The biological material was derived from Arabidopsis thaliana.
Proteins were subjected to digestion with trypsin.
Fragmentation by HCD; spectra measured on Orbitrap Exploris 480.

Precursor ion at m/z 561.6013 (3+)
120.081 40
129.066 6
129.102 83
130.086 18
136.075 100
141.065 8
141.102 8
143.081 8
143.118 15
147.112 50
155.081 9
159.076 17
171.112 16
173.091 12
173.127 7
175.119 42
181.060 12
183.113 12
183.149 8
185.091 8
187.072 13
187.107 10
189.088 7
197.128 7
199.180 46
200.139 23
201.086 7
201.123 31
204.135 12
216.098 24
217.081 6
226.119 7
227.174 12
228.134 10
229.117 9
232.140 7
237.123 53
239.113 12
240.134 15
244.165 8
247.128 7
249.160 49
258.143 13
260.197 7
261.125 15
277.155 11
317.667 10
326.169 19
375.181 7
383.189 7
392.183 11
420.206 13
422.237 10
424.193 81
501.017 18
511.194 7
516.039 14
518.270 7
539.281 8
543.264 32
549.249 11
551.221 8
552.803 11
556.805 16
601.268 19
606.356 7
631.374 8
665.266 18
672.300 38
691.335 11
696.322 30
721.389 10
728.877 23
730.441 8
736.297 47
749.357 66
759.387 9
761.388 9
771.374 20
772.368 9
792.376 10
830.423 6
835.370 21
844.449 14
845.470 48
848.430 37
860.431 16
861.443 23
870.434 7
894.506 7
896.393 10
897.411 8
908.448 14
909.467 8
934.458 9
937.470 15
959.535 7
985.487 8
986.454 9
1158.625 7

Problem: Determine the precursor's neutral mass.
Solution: Using (m/z − 1.00728) × 3, the mass is 1681.782 Da.

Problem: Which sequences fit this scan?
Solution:
* HTGQPLDVVANNM[Oxidation]DR [firm]

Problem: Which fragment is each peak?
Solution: y1 (175.119) | b2 (239.113) | b5++ (261.125) | b6++ (317.667) | internal PLD (326.169) | b7++ (375.181) | b4 (424.193) | y4 (551.221) | y5-CH4SO (601.268) | y5 (665.266) | y6-CH4SO (672.300) | y6 (736.297) | b7 (749.357) | y7-CH4SO (771.374) | b8-H2O (830.423) | y7 (835.370) | b8 (848.430) | y8-CH4SO (870.434)

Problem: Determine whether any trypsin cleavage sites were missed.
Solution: No, none.

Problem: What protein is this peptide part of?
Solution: ATP-dependent Clp protease proteolytic subunit 2, mitochondrial (CLPP2, Q9FN42), residues 186 to 200 (other genes whose proteins hold it: 1).

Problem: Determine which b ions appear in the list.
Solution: b2, b4, b5, b6, b7 and b8.

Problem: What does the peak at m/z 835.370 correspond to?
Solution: The signal at m/z 835.370 corresponds to y7, namely the last 7 residues (VANNMDR), charge 1+.